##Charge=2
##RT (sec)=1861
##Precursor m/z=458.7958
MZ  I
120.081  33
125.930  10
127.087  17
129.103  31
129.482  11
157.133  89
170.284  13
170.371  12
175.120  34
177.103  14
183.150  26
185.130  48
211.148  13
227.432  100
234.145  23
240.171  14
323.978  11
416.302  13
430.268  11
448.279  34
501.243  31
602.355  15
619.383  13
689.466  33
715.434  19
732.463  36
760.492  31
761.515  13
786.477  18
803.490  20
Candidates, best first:
1) LALK[Carbamyl]TLSK (0.90)
Mods: carbamylation on K4
Molecular formula: C41H77N11O12
Calculated mass: 915.5753 Da
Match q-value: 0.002
Observed mass: 915.577 Da
Residues the ladder does not order: T5-L6, S7-K8
Interpreted peaks: 157.133 -> a2, 185.130 -> b2, 732.463 -> y6, 448.279 -> y4, 129.103 -> y1-H2O, 234.145 -> y2, 803.490 -> y7, 715.434 -> y6-NH3, 786.477 -> y7-NH3, 602.355 -> y5-NH3, 619.383 -> y5, 430.268 -> y4-H2O

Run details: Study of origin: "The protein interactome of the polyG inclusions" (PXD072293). Sample from Homo sapiens. The sample: strain: HEK293T; material: cells; genotype: nuclear polyG-EGFP overexpression; treatment: transfection with polyG-EGFP plasmid; time: 48 hours post transfection; extract: purified sarcosyl-insoluble inclusion fraction. Protease for the digest: trypsin. The instrument was timsTOF Pro, and the fragmentation method was HCD.